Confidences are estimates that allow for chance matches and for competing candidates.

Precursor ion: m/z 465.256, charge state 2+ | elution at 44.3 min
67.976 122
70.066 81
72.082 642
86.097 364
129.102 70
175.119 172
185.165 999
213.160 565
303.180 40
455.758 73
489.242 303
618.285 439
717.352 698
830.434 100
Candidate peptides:
1. VLVEGEQR (secure, 99%)
Modifications: none
Monoisotopic mass: 928.4978 Da
Bonds covered: 6 of 7
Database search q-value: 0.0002
Neutral mass: 928.497 Da
Peak assignments:
a2: 185.165
y6: 717.352
V immonium: 72.082
b2: 213.160
y5: 618.285
L/I immonium: 86.097
y4: 489.242
y1: 175.119
y7: 830.434
y2: 303.180

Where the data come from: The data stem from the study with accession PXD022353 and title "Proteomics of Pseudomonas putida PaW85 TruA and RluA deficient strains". The sample under study is from Pseudomonas putida KT2440. The enzyme used for digestion was trypsin. Note that the instrument was LTQ Orbitrap XL.